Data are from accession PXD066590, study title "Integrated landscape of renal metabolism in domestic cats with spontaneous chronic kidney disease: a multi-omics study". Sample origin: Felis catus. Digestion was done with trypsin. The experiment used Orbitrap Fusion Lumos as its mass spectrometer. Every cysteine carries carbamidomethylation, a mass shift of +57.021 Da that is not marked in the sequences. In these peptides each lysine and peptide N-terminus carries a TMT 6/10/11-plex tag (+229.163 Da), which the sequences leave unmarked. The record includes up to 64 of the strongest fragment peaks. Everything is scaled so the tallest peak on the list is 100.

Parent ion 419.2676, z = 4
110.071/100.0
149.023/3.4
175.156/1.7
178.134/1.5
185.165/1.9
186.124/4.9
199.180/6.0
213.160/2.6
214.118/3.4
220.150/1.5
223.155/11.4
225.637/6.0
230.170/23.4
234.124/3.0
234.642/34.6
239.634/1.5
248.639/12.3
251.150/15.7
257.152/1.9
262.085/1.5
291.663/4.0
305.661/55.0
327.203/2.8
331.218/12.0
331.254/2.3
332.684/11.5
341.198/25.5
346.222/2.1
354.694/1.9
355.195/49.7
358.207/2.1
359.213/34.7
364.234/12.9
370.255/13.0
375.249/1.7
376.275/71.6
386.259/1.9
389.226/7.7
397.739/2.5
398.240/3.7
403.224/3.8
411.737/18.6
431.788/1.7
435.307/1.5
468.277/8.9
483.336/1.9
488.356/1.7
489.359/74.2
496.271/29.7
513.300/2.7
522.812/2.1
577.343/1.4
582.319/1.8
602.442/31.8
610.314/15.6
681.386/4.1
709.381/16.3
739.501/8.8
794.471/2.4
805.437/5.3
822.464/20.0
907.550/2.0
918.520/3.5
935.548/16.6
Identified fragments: y1 = 376.275 | y2 = 489.359 | y3 = 602.442 | y4 = 739.501 | y4++ = 370.255 | y6++ = 483.336 | b1 = 359.213 | b2 = 496.271 | b2++ = 248.639 | b3 = 610.314 | b3++ = 305.661 | b4 = 709.381 | b4++ = 355.195 | b5 = 822.464 | b5++ = 411.737 | b6 = 935.548 | b6++ = 468.277 | b7+++ = 358.207 | b2-H2O++ = 239.634 | b5-NH3 = 805.437 | b5-NH3++ = 403.224 | b6-NH3 = 918.520 | a1 = 331.218 | a3 = 582.319 | a4 = 681.386 | a5 = 794.471 | a6 = 907.550 | int VL-CO = 185.165 | int NV-CO = 186.124 | int VL = 213.160 | int NV = 214.118 | int LH-CO = 223.155 | int LH = 251.150 | int NVL = 327.203 | int LLH = 364.234 | immonium H = 110.071 | cleaved tag = 230.170
Best hit: EHNVLLHLIK
ID confidence: 99%
Molecular formula: C72[13C]8H134N18[15N]2O18 | Theoretical neutral mass: 1673.0394 Da | Backbone bonds with an ion: 9 of 9 | Taxon: Felis catus | Residues the ladder does not order: none